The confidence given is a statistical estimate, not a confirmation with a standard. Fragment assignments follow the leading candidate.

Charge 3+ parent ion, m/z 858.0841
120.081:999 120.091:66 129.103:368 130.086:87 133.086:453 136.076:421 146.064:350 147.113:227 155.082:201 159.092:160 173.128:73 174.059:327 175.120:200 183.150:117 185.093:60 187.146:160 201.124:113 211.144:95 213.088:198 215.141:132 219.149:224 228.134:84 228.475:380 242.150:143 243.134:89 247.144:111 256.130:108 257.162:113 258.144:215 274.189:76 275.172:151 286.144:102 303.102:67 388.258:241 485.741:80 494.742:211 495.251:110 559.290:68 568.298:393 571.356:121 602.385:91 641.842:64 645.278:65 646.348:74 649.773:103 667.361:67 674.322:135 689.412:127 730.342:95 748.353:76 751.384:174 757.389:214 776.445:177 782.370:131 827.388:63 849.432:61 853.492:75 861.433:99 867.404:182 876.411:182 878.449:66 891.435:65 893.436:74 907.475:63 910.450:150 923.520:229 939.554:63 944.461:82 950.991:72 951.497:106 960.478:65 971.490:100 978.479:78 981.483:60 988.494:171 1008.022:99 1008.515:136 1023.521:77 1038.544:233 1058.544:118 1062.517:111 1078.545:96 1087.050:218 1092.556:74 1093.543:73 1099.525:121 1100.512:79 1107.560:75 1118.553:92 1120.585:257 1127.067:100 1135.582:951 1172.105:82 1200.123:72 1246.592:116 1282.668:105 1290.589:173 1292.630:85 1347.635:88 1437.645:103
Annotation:
mz,ion
147.113,y_1
275.172,y_2
388.258,y_3
602.385,y_5
689.412,y_6
776.445,y_7
923.520,y_8
1038.544,y_9
1135.582,y_10
568.298,y_10(2+)
1282.668,y_11
641.842,y_11(2+)
907.475,y_15(2+)
950.991,y_16(2+)
1008.022,y_17(2+)
1058.544,y_18(2+)
1087.050,y_19(2+)
757.389,y_20(3+)
174.059,b_1
303.102,b_2
1290.589,b_11
1437.645,b_12
129.103,y_1-H2O
130.086,y_1-NH3
257.162,y_2-H2O
258.144,y_2-NH3
1118.553,y_10-NH3
559.290,y_10-H2O(2+)
1078.545,y_19-NH3(2+)
1127.067,y_20-NH3(2+)
146.064,a_1
155.082,int PG
185.093,int PD-CO
187.146,int TI-CO
213.088,int PD
215.141,int TI
242.150,int LQ
256.130,int PGT
120.081,Imm-F
951.497,y_16(2+) iso1
1008.515,y_17(2+) iso1
Top candidate: (ac)-MEPGTNSFRVEFPDFSSTILQK
Estimated probability: 99%
Mods: acetylation on the N-terminus; Monoisotopic mass: 2571.2315 Da; Mass error: -0.4 ppm; Cleavages seen: 17 of 21; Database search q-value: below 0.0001; From protein: Zinc finger and BTB domain-containing protein 43 (ZBTB43, O43298); Position in protein: 1-22; Species: Homo sapiens; Observed mass: 2571.230 Da; Order taken from the database: F8-E11, T18-I19

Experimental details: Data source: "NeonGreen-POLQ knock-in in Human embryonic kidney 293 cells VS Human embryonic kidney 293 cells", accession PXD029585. Taxonomy: Homo sapiens. Conditions of this sample: strain: HEK-293T; material: nuclear extract; extract: mNeonGreen-Trap immunoprecipitation. The protease used was trypsin. Acquired on Orbitrap Exploris 480 with HCD.